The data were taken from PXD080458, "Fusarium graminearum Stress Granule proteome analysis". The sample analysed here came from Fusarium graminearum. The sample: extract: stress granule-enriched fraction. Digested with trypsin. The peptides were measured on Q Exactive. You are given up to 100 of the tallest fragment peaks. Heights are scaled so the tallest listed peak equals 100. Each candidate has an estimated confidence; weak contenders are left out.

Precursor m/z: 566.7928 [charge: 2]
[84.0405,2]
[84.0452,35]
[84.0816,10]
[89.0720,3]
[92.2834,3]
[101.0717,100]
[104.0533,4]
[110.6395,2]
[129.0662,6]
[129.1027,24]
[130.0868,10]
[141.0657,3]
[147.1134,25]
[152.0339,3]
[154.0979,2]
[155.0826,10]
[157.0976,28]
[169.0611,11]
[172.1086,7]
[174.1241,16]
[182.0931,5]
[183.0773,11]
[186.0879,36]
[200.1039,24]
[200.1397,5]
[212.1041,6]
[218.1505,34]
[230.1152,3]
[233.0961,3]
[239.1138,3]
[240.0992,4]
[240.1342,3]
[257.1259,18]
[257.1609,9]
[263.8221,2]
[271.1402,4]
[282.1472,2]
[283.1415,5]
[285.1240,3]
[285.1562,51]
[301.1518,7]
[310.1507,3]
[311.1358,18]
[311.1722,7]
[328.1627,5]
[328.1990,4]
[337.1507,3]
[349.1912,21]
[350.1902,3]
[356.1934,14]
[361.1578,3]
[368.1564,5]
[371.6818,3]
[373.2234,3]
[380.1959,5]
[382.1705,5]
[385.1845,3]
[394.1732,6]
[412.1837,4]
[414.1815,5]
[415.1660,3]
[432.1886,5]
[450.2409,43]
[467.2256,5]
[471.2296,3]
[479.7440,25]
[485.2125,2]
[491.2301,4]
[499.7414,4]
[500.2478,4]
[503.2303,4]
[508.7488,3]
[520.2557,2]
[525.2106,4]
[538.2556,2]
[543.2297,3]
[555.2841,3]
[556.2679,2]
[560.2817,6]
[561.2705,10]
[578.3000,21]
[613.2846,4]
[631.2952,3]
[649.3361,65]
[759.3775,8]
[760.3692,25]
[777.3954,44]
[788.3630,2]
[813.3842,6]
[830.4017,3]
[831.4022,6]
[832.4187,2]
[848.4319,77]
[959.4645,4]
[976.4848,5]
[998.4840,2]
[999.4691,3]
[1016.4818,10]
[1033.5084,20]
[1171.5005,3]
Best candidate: VGQAQAQTMAK
P(correct): 99%
Other contenders: nothing close
Modified residues: none
Elemental formula: C46H81N15O16S
Error: +0.4 ppm
Share of listed intensity explained: 79%
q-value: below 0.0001
Precursor neutral mass: 1131.571 Da
Order taken from the database: none
Ion assignments:
84.0452 → immonium Q-17
84.0816 → immonium K-17
101.0717 → immonium Q
104.0533 → immonium M
129.1027 → a2
130.0868 → y1-17
147.1134 → y1
157.0976 → b2
172.1086 → int(QA-28)
186.0879 → int(GQ)
200.1039 → int(QA)
200.1397 → y2-18
212.1041 → int(QT-18)
218.1505 → y2
230.1152 → int(QT)
233.0961 → int(TM)
257.1259 → int(GQA)
257.1609 → a3
271.1402 → int(AQA)
283.1415 → int(AQT-18)
285.1562 → b3
301.1518 → int(AQT)
328.1627 → int(QAQ)
328.1990 → a4
349.1912 → y3
356.1934 → b4
361.1578 → int(QTM)
380.1959 → y7-18^2
385.1845 → int(GQAQ)
450.2409 → y4
467.2256 → b5-17
479.7440 → y9-18^2
508.7488 → y10-17^2
561.2705 → y5-17
578.3000 → y5
649.3361 → y6
759.3775 → y7-18
760.3692 → y7-17
777.3954 → y7
831.4022 → y8-17
848.4319 → y8
959.4645 → y9-17
976.4848 → y9
1016.4818 → y10-17
1033.5084 → y10